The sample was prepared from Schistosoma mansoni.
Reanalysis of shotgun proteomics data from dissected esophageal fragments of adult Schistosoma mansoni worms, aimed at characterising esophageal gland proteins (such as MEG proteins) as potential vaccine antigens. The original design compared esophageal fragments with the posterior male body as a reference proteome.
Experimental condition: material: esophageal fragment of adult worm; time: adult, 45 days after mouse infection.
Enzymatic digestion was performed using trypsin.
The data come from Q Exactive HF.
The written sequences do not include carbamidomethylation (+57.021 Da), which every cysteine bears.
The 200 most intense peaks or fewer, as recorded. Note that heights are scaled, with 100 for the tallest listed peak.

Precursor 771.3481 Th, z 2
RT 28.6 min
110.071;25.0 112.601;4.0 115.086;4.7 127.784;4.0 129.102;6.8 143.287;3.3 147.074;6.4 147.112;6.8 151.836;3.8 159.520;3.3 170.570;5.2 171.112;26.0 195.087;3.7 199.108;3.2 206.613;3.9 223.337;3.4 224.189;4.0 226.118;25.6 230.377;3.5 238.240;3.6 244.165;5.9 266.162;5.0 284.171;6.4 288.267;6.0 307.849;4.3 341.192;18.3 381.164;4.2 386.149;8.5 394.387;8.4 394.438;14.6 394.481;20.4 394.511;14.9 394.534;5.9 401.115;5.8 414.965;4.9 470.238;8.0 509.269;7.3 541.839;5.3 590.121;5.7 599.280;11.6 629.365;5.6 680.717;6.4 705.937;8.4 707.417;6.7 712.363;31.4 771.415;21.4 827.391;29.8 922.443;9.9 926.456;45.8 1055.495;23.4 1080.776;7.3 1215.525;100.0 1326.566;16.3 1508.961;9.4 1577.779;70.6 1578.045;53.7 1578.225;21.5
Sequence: TPQCEVDLEEGHK (0.99)
Modified residues: only the fixed ones | Chemical formula: C63H100N18O25S | Calculated mass: 1540.6828 Da | Precursor error: -0.7 ppm | Bond coverage: 11 of 12 | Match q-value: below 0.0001 | Measured neutral mass: 1540.682 Da | Residues the ladder does not order: T1-P2
Ions assigned:
m/z 147.11: y1 +K
m/z 284.17: y2 +H
m/z 341.19: y3 +G
m/z 470.24: y4 +E
m/z 599.28: y5 +E
m/z 712.36: y6 +L
m/z 827.39: y7 +D
m/z 926.46: y8 +V
m/z 1055.50: y9 +E
m/z 1215.53: y10 +C
m/z 199.11: b2 +TP
m/z 129.10: y1-18
m/z 266.16: y2-18
m/z 1326.57: y11-17
m/z 171.11: a2
m/z 195.09: int GH
m/z 226.12: int PQ
m/z 386.15: int PQC
m/z 110.07: imm. H